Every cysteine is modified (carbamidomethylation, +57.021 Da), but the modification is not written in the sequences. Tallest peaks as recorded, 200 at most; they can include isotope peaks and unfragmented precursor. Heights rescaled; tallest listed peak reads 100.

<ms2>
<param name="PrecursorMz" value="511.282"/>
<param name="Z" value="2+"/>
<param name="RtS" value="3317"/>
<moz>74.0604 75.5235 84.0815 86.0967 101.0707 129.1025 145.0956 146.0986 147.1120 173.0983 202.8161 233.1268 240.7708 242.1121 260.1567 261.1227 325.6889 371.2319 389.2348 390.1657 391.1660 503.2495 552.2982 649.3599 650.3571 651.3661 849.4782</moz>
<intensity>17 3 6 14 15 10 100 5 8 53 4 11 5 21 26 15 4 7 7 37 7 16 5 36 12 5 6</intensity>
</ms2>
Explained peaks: y1 +K = 147.1120, y3 +EL = 389.2348, y4 +Y = 552.2982, y5 +P = 649.3599, y7 +SL = 849.4782, y1-H2O = 129.1025, y3-H2O = 371.2319, b3-H2O = 242.1121, a1 = 74.0604, a2 = 145.0956, internal PY-CO = 233.1268, internal PY = 261.1227, internal PYE = 390.1657, internal LPYE = 503.2495, K-NH3 immonium = 84.0815, L/I immonium = 86.0967, a2 M+1 = 146.0986, internal PYE M+1 = 391.1660, y5 M+1 = 650.3571, y5 M+2 = 651.3661
Possible sequences: {"TASLPYELK": "almost certain"}
Modifications: none
Molecular formula: C47H76N10O15
Cleavages seen: 5 of 8
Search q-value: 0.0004
Protein: Glycosyl hydrolase, family 31 (SP_0312, A0A0H2UNJ3)
Residues: 631-639
Stretches of unproven order: T1-A2, S3-L4, E7-L8

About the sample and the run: Biological source: Streptococcus pneumoniae TIGR4. Experimental condition: strain: TIGR4; material: purified 70S ribosome; extract: in-gel trypsin digest, three gel slices. Enzyme used for proteolysis: trypsin. The instrument used was Q Exactive HF.